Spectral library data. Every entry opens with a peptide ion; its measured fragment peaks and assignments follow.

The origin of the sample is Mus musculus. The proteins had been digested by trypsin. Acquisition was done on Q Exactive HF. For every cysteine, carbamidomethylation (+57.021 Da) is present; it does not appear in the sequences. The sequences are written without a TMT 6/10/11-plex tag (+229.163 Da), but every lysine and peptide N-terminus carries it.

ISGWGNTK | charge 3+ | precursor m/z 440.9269
120.081	4	?
132.081	16	?
136.039	4	?
138.055	7	?
142.065	3	?
155.045	3	?
155.082	3	?
157.126	5	?
159.092	89	W immonium
169.076	5	?
170.060	10	?
171.077	4	?
171.092	4	?
172.072	4	GN internal
173.150	5	?
175.156	3	?
186.153	4	?
187.087	9	?
188.160	5	?
199.087	4	?
206.642	3	?
211.284	11	?
216.113	3	?
221.155	3	?
230.160	3	y2-H2O^2+
230.170	100	cleaved tag
244.158	8	?
248.181	4	?
251.165	3	?
264.671	13	?
278.668	2	?
287.181	3	y3-H2O^2+
287.673	5	y3-NH3^2+
304.042	3	?
313.244	5	?
314.194	3	?
315.259	29	a1
323.200	9	?
343.254	42	b1
376.276	60	y1
400.276	3	?
402.255	23	?
402.291	7	a2
412.276	6	b2-H2O
430.286	48	b2
457.297	3	?
459.313	21	a3
469.297	8	b3-H2O
477.323	27	y2
487.308	75	b3
507.320	3	?
544.329	12	?
556.329	5	?
573.355	10	y3-H2O
574.339	6	y3-NH3
591.367	7	y3
601.351	12	?
630.378	4	y4-H2O
631.360	15	y4-NH3
645.392	23	a4
648.387	5	y4
673.387	9	b4
730.408	9	b5
844.453	3	b6
Confidence: 99%

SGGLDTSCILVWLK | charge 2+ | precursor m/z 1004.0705
120.081	11	?
136.076	6	?
155.082	2	?
158.164	2	?
159.092	4	W immonium
173.150	2	?
175.119	4	?
175.157	3	?
186.153	9	?
187.144	2	?
188.160	12	?
201.123	3	?
230.113	2	?
230.170	97	cleaved tag
259.197	13	?
287.192	43	?
289.207	4	a1
304.044	5	?
317.203	6	b1
331.234	2	?
343.254	3	?
374.223	3	b2
376.276	30	y1
406.265	27	?
431.245	12	b3
434.260	31	?
463.287	9	?
489.360	14	y2
491.282	71	?
516.335	4	a4
544.329	4	b4
610.355	100	?
638.350	75	?
653.872	3	?
659.357	21	b5
675.440	18	y3
708.315	8	?
709.424	23	?
737.418	26	?
760.406	4	b6
774.507	8	y4
794.439	3	?
838.466	7	?
847.435	4	b7
856.478	11	?
911.515	3	?
916.457	4	?
968.533	3	?
979.473	7	a8
1007.466	23	b8
1092.556	3	a9
1120.551	14	b9
1233.637	15	b10
1332.702	8	b11
Confidence: 99%